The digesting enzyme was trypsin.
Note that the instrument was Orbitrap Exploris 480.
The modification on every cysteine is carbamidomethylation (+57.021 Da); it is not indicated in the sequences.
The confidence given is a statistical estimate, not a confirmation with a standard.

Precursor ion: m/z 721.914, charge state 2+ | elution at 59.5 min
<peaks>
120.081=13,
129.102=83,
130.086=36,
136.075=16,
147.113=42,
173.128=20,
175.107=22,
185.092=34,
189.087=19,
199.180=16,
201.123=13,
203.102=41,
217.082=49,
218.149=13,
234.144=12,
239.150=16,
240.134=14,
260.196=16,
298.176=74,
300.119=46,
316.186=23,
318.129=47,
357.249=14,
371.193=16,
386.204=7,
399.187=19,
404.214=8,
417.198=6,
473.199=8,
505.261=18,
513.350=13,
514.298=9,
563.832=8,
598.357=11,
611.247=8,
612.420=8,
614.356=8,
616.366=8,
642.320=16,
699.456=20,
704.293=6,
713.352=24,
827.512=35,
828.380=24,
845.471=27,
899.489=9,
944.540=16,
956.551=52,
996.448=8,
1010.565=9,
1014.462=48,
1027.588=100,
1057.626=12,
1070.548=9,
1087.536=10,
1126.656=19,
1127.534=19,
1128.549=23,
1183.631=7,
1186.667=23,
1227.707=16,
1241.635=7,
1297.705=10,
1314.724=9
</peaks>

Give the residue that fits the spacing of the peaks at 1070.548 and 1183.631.
The residue matching the gap of 113.083 is leucine or isoleucine (L/I), residue mass 113.084.

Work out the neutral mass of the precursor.
A neutral mass of 1441.813 Da follows from (m/z − 1.00728) × 2.

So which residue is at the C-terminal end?
Lysine, K.

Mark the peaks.
147.113 = y1, 260.196 = y2, 616.366 = y5, 845.471 = y7, 944.540 = y8, 1057.626 = y9, 1186.667 = y10, 1314.724 = y11, 386.204 = b3, 598.357 = b5, 1070.548 = b9, 1183.631 = b10, 129.102 = y1-H2O, 130.086 = y1-NH3, 1297.705 = y11-NH3, 239.150 = b2-H2O, 240.134 = b2-NH3

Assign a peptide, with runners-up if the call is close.
* KQELVTQNELLK, 99%
Probable co-eluting peptide: TTIIWDAHTGEAK (2+, m/z 721.87): 203.102 = b2, 218.149 = y2, 316.186 = b3, 404.214 = y4, 505.261 = y5, 642.320 = y6, 713.352 = y7, 828.380 = y8, 1014.462 = y9